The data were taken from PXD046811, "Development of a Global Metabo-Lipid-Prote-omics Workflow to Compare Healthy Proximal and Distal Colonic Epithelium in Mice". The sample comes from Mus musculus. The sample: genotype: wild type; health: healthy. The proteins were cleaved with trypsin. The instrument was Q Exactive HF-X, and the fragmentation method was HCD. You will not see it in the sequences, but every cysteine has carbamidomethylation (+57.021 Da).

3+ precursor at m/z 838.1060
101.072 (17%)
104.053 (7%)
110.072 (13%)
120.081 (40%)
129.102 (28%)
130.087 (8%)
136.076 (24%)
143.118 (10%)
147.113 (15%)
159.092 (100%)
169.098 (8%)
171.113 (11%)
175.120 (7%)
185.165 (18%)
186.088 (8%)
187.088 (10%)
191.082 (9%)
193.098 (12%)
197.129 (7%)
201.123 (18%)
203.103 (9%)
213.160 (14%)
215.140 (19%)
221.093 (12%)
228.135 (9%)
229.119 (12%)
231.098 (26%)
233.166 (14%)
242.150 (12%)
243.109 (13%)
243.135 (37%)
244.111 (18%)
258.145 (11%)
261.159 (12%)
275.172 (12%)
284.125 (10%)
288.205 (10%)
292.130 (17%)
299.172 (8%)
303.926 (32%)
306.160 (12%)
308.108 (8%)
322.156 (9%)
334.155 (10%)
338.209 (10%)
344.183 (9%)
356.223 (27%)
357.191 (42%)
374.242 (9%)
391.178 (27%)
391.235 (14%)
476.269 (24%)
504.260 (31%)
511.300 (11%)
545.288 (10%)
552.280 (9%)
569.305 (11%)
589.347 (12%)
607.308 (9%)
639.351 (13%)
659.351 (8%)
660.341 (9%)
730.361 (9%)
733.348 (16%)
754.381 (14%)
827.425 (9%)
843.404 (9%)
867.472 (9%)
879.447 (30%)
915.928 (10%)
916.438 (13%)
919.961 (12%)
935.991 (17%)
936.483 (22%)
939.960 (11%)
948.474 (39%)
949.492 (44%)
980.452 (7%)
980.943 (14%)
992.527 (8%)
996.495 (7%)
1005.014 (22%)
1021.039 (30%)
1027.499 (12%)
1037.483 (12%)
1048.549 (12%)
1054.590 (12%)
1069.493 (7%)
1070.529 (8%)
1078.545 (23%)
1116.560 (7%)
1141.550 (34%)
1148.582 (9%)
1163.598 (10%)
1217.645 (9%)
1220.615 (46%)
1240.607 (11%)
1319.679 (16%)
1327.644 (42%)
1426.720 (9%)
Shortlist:
1. IGWFLGGQLNVSVNCLDQHVQK - 90%
Modified residues: only the fixed ones | Error: +10.7 ppm | Share of listed intensity explained: 43% | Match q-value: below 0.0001 | Protein: Acetyl-coenzyme A synthetase 2-like, mitochondrial (Acss1, Q99NB1) | Residues: 93-114 | Species: Mus musculus
Peaks accounted for:
- immonium W, 159.092
- y11, 1327.644
- b3, 357.191
- immonium F, 120.081
- y17++, 948.474
- y9, 1141.550
- b4, 504.260
- y1-H2O, 129.102
- int. GWF, 391.178
- a4, 476.269
- y19++, 1078.545
- y18++, 1005.014
- immonium Q, 101.072
- y1, 147.113
- y6, 754.381
- immonium H, 110.072
- int. GGQ, 243.109
- y5, 639.351
- y16++, 919.961
- y2, 275.172
- y8, 1027.499
- y10, 1240.607
- y4, 511.300
- y2-NH3, 258.145
- b2, 171.113
- y17-NH3++, 939.960
- a2, 143.118
- int. LGG, 228.135
- y7, 867.472
- y12, 1426.720
- y14++, 827.425
- y3, 374.242
- y1-NH3, 130.087
- int. GQL, 299.172
- y18-NH3++, 996.495
Apparently also in the isolation window: EILVGDVGATITDPFK, charge 2, m/z 837.95; its peaks: b2 243.135, y3 391.235, y5 607.308, y11 1163.598, y12 1220.615, y13 1319.679